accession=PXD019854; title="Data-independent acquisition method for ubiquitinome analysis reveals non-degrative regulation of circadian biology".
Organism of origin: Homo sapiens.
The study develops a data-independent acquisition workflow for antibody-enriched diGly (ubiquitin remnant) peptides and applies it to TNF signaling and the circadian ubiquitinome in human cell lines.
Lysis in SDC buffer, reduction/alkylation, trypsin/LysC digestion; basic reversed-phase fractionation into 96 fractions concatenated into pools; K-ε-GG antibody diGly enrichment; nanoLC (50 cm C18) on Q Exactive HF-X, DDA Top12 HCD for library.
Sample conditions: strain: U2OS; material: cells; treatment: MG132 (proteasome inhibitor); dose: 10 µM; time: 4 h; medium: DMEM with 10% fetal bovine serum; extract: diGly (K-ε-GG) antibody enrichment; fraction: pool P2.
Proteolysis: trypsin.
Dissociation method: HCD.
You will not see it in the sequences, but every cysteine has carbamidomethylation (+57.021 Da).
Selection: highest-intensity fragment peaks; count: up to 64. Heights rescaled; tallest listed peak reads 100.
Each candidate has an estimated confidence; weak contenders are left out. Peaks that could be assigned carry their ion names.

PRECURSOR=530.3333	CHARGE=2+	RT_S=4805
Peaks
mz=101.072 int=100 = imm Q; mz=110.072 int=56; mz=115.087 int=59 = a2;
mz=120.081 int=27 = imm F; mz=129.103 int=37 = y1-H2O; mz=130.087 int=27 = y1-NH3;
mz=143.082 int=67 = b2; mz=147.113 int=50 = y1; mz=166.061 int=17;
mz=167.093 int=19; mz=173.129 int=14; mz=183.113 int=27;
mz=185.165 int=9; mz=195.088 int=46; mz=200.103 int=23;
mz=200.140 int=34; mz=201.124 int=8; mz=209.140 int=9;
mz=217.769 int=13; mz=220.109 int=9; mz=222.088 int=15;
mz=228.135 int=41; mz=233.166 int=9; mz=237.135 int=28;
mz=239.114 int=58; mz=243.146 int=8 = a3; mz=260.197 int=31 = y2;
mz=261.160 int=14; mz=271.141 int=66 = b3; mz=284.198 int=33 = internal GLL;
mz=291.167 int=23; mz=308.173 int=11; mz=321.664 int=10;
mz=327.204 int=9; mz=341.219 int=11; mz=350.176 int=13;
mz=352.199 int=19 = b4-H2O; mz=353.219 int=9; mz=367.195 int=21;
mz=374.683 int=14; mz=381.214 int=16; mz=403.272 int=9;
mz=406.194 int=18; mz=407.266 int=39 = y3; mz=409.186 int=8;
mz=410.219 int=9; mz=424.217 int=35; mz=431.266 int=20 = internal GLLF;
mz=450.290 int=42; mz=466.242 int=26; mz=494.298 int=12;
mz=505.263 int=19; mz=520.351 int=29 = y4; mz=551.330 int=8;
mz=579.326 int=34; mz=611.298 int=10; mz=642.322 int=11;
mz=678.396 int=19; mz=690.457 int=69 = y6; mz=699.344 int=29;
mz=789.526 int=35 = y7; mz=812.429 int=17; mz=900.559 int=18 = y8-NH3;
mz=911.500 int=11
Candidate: AAQVGLLFLK, firm, 99%
Modified residues: none; Calculated mass: 1058.6488 Da; Mass error: +3.0 ppm; Source protein: TELO2-interacting protein 2 (TTI2, Q6NXR4); Protein positions: 113-122; Protein's organism: Homo sapiens; Neutral mass: 1058.652 Da